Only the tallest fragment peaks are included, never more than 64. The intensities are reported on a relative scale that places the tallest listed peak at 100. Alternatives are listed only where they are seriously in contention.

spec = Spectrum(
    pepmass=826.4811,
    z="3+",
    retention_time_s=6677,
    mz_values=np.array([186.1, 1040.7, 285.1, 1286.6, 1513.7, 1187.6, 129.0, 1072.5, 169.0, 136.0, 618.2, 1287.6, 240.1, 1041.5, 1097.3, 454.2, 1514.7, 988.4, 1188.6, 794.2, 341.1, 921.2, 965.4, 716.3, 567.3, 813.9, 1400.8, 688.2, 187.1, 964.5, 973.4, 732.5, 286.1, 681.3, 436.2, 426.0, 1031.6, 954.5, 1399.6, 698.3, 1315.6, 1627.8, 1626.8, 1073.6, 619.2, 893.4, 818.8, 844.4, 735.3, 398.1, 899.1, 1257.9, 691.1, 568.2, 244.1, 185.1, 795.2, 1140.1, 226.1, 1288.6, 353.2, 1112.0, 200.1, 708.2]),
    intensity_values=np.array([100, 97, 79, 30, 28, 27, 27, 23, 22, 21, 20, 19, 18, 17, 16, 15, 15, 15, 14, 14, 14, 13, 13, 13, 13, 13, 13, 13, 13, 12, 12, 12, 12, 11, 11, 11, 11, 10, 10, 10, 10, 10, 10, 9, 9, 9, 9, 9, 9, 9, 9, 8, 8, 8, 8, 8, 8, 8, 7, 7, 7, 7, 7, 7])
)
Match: GQVLPAATLLNIVDVELISERVK (99%)
Molecular formula: C111H193N29O34 | Calculated mass: 2476.4265 Da | Intensity explained: 62% | Protein match: acetyl-CoA carboxylase (LOC108715603, A0A1L8HZX3) | Protein positions: 761-783 | Precursor neutral mass: 2476.421 Da
Peaks accounted for: [(618.2, "y5"), (844.4, "y7 +LI"), (973.4, "y8 +E"), (1072.5, "y9 +V"), (1187.6, "y10 +D"), (1286.6, "y11 +V"), (1399.6, "y12 +I"), (1513.7, "y13 +N"), (1626.8, "y14 +L"), (813.9, "y14++"), (921.2, "y16++ +TL"), (1040.7, "y19++ +PAA"), (1097.3, "y20++ +L"), (186.1, "b2 +GQ"), (285.1, "b3 +V"), (398.1, "b4 +L"), (200.1, "b4++"), (964.5, "b10"), (129.0, "y1-H2O"), (1031.6, "y19-H2O++"), (169.0, "b2-NH3"), (619.2, "y5 isotope"), (1073.6, "y9 isotope"), (1188.6, "y10 isotope"), (1287.6, "y11 isotope"), (1514.7, "y13 isotope"), (1627.8, "y14 isotope")]

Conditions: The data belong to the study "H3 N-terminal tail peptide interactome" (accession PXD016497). Species of origin: Xenopus laevis. Protein digestion was performed with trypsin. MS2 spectra: HCD, acquired on Orbitrap Fusion. Low-resolution MS/MS; allow 0.5 m/z on fragment masses.